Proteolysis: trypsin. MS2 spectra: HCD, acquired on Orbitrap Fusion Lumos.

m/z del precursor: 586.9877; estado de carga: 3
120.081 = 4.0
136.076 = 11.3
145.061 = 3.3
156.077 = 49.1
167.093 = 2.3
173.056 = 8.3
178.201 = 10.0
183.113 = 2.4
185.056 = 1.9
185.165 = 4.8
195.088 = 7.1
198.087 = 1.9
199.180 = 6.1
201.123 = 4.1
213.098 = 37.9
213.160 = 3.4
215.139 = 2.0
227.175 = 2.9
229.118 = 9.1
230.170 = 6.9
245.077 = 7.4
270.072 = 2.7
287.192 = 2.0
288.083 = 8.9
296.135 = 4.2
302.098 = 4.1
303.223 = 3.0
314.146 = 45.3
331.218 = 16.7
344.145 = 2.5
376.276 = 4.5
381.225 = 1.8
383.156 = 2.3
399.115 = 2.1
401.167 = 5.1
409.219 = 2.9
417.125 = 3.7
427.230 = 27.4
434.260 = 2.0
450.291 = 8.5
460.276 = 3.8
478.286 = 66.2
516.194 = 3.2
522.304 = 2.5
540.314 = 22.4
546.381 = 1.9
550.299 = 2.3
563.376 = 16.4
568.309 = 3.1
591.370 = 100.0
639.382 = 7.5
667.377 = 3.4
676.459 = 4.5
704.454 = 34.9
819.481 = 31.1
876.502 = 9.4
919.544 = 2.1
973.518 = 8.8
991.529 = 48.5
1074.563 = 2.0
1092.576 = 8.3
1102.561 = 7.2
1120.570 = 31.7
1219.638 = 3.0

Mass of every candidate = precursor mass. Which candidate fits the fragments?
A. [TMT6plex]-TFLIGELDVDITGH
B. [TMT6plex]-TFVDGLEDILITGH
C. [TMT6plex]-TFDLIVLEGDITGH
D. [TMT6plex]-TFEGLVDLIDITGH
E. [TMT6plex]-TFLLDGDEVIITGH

E
b and y ion matches: 8 for A, 9 for B, 7 for C, 8 for D and 15 for E.

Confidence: very high
Identified fragments: immonium F at 120.081 | int. DG-CO at 145.061 | y1 at 156.077 | int. DG at 173.056 | int. VI-CO at 185.165 | y2-H2O at 195.088 | int. LL-CO at 199.180 | int. LD-CO at 201.123 | y2 at 213.098 | int. VI at 213.160 | int. IT at 215.139 | int. LL at 227.175 | int. LD at 229.118 | cleaved tag at 230.170 | int. DE at 245.077 | int. DGD at 288.083 | y3-H2O at 296.135 | int. GDE at 302.098 | a1 at 303.223 | y3 at 314.146 | b1 at 331.218 | int. DEV at 344.145 | int. LDGD at 401.167 | y4-H2O at 409.219 | int. DGDE at 417.125 | y4 at 427.230 | a2 at 450.291 | b2-H2O at 460.276 | b2 at 478.286 | y5-H2O at 522.304 | y5 at 540.314 | a3 at 563.376 | b3 at 591.370 | y6 at 639.382 | a4 at 676.459 | b4 at 704.454 | b5 at 819.481 | b6 at 876.502 | b7-H2O at 973.518 | b7 at 991.529 | a8 at 1092.576 | b8-H2O at 1102.561 | b8 at 1120.570 | b9 at 1219.638